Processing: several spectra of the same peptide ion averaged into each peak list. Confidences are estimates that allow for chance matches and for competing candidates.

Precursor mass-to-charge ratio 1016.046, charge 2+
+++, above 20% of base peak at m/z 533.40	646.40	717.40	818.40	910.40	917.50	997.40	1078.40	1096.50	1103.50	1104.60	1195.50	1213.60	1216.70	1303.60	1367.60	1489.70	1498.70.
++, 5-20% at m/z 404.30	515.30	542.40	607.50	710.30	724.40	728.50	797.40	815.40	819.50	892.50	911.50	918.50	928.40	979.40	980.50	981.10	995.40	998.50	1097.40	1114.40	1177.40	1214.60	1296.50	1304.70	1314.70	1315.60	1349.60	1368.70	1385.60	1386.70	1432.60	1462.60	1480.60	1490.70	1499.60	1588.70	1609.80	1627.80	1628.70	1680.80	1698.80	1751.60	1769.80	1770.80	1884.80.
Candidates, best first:
- DITIVGESISVVTALEAADK: 0.99
Mods: none | Intensity explained: 86% | Backbone bonds with an ion: 15 of 19 | Species: Schizosaccharomyces pombe | Residues the ladder does not order: D1-I4, S10-V11
Marked peaks: 404.30 is y4 | 533.40 is y5 +E | 646.40 is y6 +L | 717.40 is y7 +A | 818.40 is y8 +T | 917.50 is y9 +V | 1103.50 is y11 +SV | 1216.70 is y12 +I | 1303.60 is y13 +S | 1432.60 is y14 +E | 1489.70 is y15 +G | 1588.70 is y16 +V | 542.40 is b5 | 728.50 is b7 +GE | 815.40 is b8 +S | 928.40 is b9 +I | 1114.40 is b11 +SV | 1213.60 is b12 +V | 1314.70 is b13 +T | 1385.60 is b14 +A | 1498.70 is b15 +L | 1627.80 is b16 +E | 1698.80 is b17 +A | 1769.80 is b18 +A | 1884.80 is b19 +D | 515.30 is y5-H2O | 710.30 is b7-H2O | 797.40 is b8-H2O | 910.40 is b9-H2O | 997.40 is b10-H2O | 1096.50 is b11-H2O | 1195.50 is b12-H2O | 1296.50 is b13-H2O | 1367.60 is b14-H2O | 1609.80 is b16-H2O | 1680.80 is b17-H2O | 819.50 is y8 M+1 | 911.50 is b9-H2O M+1 | 918.50 is y9 M+1 | 1097.40 is b11-H2O M+1 | 1104.60 is y11 M+1 | 1214.60 is b12 M+1 | 1304.70 is y13 M+1 | 1315.60 is b13 M+1 | 1368.70 is b14-H2O M+1 | 1386.70 is b14 M+1 | 1490.70 is y15 M+1 | 1499.60 is b15 M+1 | 1628.70 is b16 M+1 | 1770.80 is b18 M+1

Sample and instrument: Sample organism: Schizosaccharomyces pombe. Fragmented using CID. Fragments were measured at unit resolution, so match them within 0.5 m/z.